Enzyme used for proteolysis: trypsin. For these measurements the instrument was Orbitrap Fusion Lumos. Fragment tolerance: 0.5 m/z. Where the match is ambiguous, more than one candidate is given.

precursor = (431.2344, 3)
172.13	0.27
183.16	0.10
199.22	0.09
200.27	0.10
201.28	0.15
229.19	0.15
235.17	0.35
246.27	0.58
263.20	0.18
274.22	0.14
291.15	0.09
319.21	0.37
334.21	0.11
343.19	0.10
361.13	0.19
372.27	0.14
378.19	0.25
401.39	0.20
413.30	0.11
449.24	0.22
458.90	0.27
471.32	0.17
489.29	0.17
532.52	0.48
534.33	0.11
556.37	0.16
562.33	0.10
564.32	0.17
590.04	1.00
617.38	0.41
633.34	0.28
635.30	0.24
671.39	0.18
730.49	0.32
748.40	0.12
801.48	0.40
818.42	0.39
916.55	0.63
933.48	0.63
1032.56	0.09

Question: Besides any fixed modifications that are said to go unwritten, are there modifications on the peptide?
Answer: Nope.

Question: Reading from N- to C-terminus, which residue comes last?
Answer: Residue: lysine (K).

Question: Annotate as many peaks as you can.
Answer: 246.27 (y(2)), 361.13 (y(3)), 489.29 (y(4)), 617.38 (y(5)), 730.49 (y(6)), 801.48 (y(7)), 401.39 (y(7)^2+), 916.55 (y(8)), 458.90 (y(8)^2+), 532.52 (y(9)^2+), 590.04 (y(10)^2+), 562.33 (b(5)), 343.19 (y(3)-H2O), 471.32 (y(4)-H2O), 564.32 (b(10)-H2O^2+), 229.19 (b(2) or y(2)-NH3)

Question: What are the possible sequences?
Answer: LDFDALKQDVK
How sure: 99%